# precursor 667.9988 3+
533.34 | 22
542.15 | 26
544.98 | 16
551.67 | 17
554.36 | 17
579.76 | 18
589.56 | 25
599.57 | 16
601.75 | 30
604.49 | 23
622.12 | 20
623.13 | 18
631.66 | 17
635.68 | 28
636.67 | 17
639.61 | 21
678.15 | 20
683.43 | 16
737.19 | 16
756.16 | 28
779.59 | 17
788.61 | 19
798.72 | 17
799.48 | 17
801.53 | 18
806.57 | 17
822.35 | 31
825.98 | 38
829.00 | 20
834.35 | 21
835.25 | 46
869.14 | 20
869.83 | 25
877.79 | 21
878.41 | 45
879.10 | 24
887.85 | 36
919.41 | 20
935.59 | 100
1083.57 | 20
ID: DIATQIRDGLLQGQSASDN (prob. 99%)
Mods: none | Calculated mass: 2000.9763 Da | Bond coverage: 7 of 18 | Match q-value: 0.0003
Peak labels: 678.15 (y7+) | 919.41 (y9+) | 801.53 (y15++) | 887.85 (y17++) | 1083.57 (b10+) | 542.15 (b10++) | 834.35 (b16++) | 878.41 (b17++) | 935.59 (b18++) | 869.14 (b17-H2O++)

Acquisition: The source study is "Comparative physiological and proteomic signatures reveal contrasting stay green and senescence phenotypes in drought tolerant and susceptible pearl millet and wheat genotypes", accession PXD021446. The study's record names Triticum aestivum and [Pennisetum] glaucum subsp. monodii. Comparative physiological and proteomic study of drought stress responses in drought-tolerant and susceptible genotypes of pearl millet (843-22B, ICTP8203) and wheat (White Fife, TRI 5630). Roots, leaves and seeds were collected from well-watered control and drought-stressed plants with four biological replicates per condition to define stay-green and senescence proteome signatures. The enzyme used for digestion was trypsin. Peptides were fragmented with CID and the spectra were recorded on LTQ Orbitrap Elite. Fragment masses are of low resolution, good to about 0.5 m/z.